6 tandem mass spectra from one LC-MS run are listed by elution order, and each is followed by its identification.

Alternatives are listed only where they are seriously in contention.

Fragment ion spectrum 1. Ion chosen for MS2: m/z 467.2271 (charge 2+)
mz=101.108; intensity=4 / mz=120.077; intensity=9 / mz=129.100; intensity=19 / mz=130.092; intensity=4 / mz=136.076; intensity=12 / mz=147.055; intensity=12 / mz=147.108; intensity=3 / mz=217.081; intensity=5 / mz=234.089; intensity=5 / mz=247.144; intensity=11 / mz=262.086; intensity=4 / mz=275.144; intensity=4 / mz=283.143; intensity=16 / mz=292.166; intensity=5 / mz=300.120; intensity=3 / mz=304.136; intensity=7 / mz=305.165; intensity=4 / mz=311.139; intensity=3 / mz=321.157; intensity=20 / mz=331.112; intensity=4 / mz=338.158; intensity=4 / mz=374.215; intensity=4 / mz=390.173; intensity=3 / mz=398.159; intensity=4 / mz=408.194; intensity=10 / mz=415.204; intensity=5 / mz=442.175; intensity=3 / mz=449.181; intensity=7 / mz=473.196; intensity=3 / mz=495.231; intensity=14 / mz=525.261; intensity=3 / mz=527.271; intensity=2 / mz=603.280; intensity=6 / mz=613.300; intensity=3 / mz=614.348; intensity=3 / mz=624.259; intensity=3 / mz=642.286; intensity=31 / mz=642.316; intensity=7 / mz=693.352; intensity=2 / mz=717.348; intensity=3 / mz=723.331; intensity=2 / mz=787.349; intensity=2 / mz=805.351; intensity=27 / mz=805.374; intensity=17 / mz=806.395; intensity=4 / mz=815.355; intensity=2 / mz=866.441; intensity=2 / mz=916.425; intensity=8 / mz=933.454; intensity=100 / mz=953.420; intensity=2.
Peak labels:
y2 +C[+71.0371]K	321.16
y3 +S	408.19
y4 +S	495.23
y5 +F	642.29
y6 +Y	805.35
b2 +KY	292.17
b5 +FSS	613.30
b6 +C[+71.0371]	787.35
y2-NH3	304.14
y3-H2O	390.17
b2-NH3	275.14
a1	101.11
precursor	933.45
immonium Y	136.08
Possible peptides:
1. KYFSSC[+71.0371]K (prob. 0.90)
Protein's organism: Mus musculus

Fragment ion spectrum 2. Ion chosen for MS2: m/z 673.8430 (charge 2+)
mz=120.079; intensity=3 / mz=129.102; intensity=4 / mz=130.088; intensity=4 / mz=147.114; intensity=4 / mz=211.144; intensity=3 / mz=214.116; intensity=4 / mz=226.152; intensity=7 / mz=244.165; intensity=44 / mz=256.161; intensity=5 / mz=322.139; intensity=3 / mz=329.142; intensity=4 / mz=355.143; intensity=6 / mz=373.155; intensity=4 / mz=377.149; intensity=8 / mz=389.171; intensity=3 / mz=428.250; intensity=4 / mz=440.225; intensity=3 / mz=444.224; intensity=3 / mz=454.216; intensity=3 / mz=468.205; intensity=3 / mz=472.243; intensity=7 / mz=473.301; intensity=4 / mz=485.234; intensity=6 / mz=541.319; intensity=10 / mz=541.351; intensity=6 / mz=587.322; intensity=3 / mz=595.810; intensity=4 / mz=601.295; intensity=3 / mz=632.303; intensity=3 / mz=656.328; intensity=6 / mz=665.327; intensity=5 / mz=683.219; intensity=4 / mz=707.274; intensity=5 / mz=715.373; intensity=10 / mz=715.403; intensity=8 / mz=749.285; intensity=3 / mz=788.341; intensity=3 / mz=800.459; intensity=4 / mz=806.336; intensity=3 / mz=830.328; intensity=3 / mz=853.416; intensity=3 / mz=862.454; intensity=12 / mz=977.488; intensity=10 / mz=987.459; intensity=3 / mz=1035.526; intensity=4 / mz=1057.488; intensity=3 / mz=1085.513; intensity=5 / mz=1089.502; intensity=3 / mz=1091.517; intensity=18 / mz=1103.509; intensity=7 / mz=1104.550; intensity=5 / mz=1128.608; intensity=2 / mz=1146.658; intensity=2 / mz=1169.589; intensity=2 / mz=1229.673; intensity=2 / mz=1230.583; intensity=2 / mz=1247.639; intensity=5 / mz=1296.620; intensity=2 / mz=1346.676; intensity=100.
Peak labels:
y1 +K	147.11
y2 +P	244.17
y6	715.37
y7 +F	862.45
y8 +D	977.49
y9 +N	1091.52
b3 +VGV	256.16
b5 +ND	485.23
b6 +F	632.30
b7 +C[+71.0371]	806.34
b10 +PTV	1103.51
y1-NH3	130.09
y11-NH3	1230.58
b5-NH3	468.21
b7-H2O	788.34
b10-H2O	1085.51
a2	129.10
precursor-NH3++	665.33
precursor	1346.68
int VND	329.14
int C[+71.0371]PT-H2O	355.14
int C[+71.0371]PT	373.16
immonium F	120.08
Possible peptides:
1. VGVNDFC[+71.0371]PTVPK (prob. 0.90)
Protein's organism: Mus musculus

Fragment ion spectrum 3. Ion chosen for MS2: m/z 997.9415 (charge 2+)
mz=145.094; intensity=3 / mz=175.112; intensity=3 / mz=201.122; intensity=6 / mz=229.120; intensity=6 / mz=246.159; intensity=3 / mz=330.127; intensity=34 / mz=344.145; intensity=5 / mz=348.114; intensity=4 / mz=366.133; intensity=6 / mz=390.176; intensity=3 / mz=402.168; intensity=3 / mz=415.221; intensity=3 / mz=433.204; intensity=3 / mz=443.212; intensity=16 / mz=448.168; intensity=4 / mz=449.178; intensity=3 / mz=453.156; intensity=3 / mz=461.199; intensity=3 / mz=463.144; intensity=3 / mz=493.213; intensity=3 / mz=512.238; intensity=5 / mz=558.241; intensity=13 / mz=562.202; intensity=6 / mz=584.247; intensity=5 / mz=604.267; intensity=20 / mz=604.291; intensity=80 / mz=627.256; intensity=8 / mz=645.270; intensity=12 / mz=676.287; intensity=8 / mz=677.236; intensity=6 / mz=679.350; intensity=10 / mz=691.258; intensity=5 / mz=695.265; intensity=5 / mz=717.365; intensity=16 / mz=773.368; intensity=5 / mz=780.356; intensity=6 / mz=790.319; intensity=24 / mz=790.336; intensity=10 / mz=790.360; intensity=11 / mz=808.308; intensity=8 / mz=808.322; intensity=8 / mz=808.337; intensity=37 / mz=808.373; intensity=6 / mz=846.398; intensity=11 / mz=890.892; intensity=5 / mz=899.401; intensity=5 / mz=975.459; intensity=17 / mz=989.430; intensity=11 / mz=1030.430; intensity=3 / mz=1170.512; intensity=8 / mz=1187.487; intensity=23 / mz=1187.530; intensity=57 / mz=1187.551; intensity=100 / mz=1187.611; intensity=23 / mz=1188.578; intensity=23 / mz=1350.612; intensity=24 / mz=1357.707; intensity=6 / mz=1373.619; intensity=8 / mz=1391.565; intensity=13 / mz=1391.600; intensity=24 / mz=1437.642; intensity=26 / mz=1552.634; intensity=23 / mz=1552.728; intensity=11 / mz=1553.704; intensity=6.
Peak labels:
y2 +AR	246.16
y5 +PC[+71.0371]S	604.29
y6 +L	717.37
y7 +E	846.40
y8 +E	975.46
y10 +PD	1187.53
y11 +Y	1350.61
y12 +S	1437.64
y13 +D	1552.63
y15++ +DI	890.89
b3 +DVD	330.13
b4 +I	443.21
b5 +D	558.24
b6 +S	645.27
b7 +Y	808.34
b12	1391.60
y10-NH3	1170.51
b6-H2O	627.26
b7-H2O	790.32
a4	415.22
precursor-NH3++	989.43
int DI-CO	201.12
int DI	229.12
int DID	344.15
int DSY	366.13
Possible peptides:
1. DVDIDSYPDEELPC[+71.0371]SAR (prob. 0.90)
Protein's organism: Mus musculus

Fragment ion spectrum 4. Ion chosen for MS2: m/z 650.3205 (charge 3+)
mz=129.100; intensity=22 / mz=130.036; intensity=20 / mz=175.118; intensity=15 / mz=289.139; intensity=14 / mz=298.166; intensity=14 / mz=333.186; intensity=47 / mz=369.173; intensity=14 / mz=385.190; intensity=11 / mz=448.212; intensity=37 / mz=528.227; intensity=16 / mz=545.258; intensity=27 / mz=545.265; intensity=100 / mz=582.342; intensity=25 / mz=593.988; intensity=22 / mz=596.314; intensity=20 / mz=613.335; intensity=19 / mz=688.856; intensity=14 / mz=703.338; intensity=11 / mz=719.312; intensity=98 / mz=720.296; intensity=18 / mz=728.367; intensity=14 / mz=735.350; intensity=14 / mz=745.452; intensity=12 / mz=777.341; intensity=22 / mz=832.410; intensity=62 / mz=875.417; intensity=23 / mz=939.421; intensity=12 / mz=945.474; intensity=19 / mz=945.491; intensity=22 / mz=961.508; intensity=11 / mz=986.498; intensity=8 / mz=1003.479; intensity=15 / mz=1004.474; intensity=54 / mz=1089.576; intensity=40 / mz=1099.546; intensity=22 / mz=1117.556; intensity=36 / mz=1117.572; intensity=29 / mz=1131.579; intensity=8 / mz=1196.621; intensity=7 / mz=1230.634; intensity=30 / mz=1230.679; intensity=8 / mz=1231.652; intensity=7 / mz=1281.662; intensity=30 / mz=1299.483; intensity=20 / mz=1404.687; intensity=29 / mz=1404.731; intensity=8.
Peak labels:
y1 +R	175.12
y3 +GT	333.19
y4 +D	448.21
y5 +P	545.27
y6 +C[+71.0371]	719.31
y7 +L	832.41
y8 +L	945.47
b5	613.34
b6 +D	728.37
b7 +F	875.42
b8 +E	1004.47
b9 +L	1117.56
b10 +L	1230.63
b11 +C[+71.0371]	1404.69
b5-NH3	596.31
b5-H2O++	298.17
b9-H2O	1099.55
int LC[+71.0371]P	385.19
Possible peptides:
1. NLKQEDFELLC[+71.0371]PDGTR (prob. 0.90)

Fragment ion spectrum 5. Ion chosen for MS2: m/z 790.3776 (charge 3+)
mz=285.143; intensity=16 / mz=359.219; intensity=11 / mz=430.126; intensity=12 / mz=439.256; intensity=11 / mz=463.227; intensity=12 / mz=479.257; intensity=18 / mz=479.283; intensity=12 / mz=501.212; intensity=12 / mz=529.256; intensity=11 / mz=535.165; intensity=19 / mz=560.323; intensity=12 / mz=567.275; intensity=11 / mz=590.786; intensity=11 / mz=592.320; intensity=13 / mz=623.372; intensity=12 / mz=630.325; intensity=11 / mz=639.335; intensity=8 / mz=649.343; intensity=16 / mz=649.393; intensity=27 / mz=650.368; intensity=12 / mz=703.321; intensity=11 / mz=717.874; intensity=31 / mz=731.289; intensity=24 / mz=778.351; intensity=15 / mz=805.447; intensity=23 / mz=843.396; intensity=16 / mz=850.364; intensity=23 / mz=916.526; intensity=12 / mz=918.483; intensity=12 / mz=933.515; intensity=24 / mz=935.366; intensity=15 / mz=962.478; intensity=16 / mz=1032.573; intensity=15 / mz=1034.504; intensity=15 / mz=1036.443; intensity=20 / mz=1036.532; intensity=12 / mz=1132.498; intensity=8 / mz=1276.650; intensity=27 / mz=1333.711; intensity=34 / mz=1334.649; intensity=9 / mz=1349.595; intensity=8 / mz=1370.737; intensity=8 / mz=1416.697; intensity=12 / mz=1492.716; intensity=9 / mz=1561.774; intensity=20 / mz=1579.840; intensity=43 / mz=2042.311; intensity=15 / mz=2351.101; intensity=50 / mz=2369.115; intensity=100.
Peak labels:
y4	479.26
y8	805.45
y9 +Q	933.52
y10 +V	1032.57
y12 +PM[+15.9949]	1276.65
y13 +G	1333.71
y14++ +T	717.87
b4	535.17
b6 +PV	731.29
b8 +GF	935.37
b9 +T	1036.44
y12-NH3++	630.33
y14-CH4SO	1370.74
precursor	2369.12
Possible peptides:
1. C[+71.0371]DAC[+71.0371]PVGFTGPM[+15.9949]VQGVGINFAK (prob. 0.90)
Protein's organism: Mus musculus

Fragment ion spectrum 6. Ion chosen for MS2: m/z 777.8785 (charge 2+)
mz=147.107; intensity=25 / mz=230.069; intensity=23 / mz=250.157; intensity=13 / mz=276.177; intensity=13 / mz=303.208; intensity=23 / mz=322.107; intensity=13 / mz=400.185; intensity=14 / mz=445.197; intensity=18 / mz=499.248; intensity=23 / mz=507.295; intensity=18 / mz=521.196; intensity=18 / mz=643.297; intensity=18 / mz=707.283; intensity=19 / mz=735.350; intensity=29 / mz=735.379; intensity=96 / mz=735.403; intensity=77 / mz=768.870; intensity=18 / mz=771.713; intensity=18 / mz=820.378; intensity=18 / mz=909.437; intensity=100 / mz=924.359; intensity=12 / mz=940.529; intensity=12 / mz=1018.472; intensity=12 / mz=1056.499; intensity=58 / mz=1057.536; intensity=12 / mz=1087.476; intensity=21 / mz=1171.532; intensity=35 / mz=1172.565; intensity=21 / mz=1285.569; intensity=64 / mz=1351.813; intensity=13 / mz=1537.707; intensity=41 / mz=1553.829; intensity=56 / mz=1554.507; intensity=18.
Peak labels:
y3 +GVK	303.21
y5 +GF	507.30
y7 +PM	735.38
y8 +C[+71.0371]	909.44
y9 +F	1056.50
y10 +D	1171.53
y11 +N	1285.57
y11++	643.30
b5	499.25
b7 +FC[+71.0371]	820.38
b10-H2O	1087.48
precursor-H2O++	768.87
int GIND	400.19
Possible peptides:
1. VGINDFC[+71.0371]PMGFGVK (prob. 0.90)
Protein's organism: Mus musculus

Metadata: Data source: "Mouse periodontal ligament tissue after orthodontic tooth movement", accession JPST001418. The sample was prepared from Mus musculus. The study profiles the extracellular matrix proteome of mouse molar periodontal ligament and how it changes under mechanical loading. Orthodontic tooth movement was induced with a coil spring for 14 days, the contralateral molar served as control, and the mesial (compression) and distal (tension) sides of the ligament were laser-microdissected and analysed separately. The sample: strain: C57BL/6J; material: periodontal ligament, mesial side (compression); treatment: none (contralateral control molar); time: 14 days. Proteolytic enzyme: trypsin. Data acquired on TripleTOF 5600.